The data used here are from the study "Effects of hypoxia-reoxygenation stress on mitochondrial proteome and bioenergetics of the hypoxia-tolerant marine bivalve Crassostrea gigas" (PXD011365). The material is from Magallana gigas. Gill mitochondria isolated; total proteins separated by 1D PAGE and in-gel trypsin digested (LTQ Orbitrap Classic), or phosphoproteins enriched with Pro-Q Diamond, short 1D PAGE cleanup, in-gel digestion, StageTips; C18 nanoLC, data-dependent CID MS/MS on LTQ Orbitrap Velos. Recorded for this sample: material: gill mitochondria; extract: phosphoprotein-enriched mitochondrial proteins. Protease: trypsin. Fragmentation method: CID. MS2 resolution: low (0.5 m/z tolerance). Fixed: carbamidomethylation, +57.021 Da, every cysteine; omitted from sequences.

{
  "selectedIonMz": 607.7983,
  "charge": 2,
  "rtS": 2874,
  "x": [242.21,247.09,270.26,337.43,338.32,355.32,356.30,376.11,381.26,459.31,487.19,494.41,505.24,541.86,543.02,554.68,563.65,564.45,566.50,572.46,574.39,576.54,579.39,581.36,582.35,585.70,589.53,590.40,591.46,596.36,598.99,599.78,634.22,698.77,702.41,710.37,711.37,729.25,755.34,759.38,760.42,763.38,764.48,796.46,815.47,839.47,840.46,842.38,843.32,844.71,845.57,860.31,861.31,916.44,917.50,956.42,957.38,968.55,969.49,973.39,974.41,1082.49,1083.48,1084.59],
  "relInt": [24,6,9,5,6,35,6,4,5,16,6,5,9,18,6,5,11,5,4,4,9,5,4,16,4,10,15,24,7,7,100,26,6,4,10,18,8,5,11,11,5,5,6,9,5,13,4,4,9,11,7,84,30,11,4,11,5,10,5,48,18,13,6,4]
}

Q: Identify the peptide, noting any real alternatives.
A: IKIPEEEENN
Probability correct: 0.99
Other possibilities: -

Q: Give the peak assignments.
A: b2 242.21 | y2 247.09 | b3-NH3 338.32 | b3 355.32 | b3+i 356.30 | y3 376.11 | y4-H2O 487.19 | y4 505.24 | b9²⁺ 541.86 | b5 581.36 | b5+i 582.35 | p-H2O²⁺ 598.99 | y5 634.22 | b6 710.37 | b6+i 711.37 | y6 763.38 | b7 839.47 | b7+i 840.46 | y7-H2O 842.38 | y7-NH3 843.32 | y7 860.31 | y7+i 861.31 | y8-NH3 956.42 | y8-NH3+i 957.38 | b8 968.55 | b8+i 969.49 | y8 973.39 | y8+i 974.41 | b9 1082.49

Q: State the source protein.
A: Rab GDP dissociation inhibitor (CGI_10028701, K1S151), residues 433 to 442 (other genes whose proteins hold it: 1).